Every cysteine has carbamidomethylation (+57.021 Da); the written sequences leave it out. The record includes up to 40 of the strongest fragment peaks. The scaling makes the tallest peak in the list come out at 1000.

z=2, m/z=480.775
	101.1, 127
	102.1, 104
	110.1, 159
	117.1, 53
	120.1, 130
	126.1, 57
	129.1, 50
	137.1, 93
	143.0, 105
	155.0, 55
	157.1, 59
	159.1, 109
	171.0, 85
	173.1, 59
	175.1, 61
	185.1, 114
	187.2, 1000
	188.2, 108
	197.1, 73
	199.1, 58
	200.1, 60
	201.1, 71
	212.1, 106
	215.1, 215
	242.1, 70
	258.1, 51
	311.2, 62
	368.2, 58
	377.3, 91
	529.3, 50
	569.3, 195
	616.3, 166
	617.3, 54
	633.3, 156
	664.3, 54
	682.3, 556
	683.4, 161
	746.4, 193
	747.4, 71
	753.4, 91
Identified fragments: no assignments
Sequences that fit: none found
Precursor neutral mass: 959.535 Da

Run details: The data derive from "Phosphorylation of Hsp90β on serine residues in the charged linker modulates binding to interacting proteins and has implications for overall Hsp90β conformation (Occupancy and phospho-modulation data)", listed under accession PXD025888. Sample species: Homo sapiens. Acquisition instrument: Orbitrap Fusion. Fragment tolerance: 0.5 m/z.